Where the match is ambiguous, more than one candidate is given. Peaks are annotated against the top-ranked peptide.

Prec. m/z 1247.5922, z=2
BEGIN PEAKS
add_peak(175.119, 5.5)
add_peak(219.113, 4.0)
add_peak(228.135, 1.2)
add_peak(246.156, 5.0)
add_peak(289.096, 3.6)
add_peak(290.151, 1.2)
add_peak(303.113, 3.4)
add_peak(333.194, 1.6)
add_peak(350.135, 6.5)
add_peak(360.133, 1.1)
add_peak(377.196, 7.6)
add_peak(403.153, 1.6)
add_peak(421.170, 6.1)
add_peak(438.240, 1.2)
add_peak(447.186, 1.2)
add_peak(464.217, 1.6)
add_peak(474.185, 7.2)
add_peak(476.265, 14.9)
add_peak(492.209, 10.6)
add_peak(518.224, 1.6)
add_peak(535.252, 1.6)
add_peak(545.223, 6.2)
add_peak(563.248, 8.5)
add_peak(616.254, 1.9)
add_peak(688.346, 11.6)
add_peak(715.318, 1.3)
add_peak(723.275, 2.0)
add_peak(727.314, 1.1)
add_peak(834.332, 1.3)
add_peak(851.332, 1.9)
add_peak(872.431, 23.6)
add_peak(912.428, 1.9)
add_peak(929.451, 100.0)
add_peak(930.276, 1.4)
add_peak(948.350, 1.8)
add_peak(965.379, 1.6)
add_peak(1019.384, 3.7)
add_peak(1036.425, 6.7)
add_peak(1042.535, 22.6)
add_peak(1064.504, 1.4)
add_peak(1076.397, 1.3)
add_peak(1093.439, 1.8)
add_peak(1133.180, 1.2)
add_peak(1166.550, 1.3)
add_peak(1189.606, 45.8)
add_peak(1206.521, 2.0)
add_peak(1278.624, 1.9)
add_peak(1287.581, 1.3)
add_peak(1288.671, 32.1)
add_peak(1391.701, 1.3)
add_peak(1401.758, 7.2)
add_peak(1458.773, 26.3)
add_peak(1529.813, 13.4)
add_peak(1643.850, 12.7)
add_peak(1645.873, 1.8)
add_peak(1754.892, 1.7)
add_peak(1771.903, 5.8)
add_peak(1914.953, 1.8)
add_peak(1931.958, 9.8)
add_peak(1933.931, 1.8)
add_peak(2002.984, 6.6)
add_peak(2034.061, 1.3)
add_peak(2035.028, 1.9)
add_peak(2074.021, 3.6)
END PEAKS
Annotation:
mz,ion
175.119,y1+
246.156,y2+
377.196,y3+
476.265,y4+
688.346,y6+
872.431,y8+
929.451,y9+
1042.535,y10+
1189.606,y11+
1288.671,y12+
1401.758,y13+
1458.773,y14+
1529.813,y15+
1643.850,y16+
1771.903,y17+
1931.958,y18+
2002.984,y19+
2074.021,y20+
350.135,b3+
421.170,b4+
492.209,b5+
563.248,b6+
723.275,b7+
851.332,b8+
965.379,b9+
1036.425,b10+
1093.439,b11+
1206.521,b12+
912.428,y9-NH3+
1754.892,y17-NH3+
948.350,b9-NH3+
1019.384,b10-NH3+
1287.581,b13-H2O+
464.217,a5+
535.252,a6+
219.113,internal FA
289.096,internal C[+57.0215]Q
290.151,internal FAA
303.113,internal AAC[+57.0215]
360.133,internal AC[+57.0215]Q
Peptide: SDFAAAC[+57.0215]QNAGIVFIGPSPDVMAR - near certain
Modified residues: carbamidomethylation on C7
Calculated mass: 2493.1781 Da
Precursor error: -3.3 ppm
Matched intensity: 90%
Source protein: Pyruvate carboxylase 1 (pyc-1, O17732)
Protein positions: 120-143

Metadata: Sample organism: Caenorhabditis elegans. The proteins underwent trypsin digestion. Fragmentation by HCD; spectra measured on Q Exactive HF.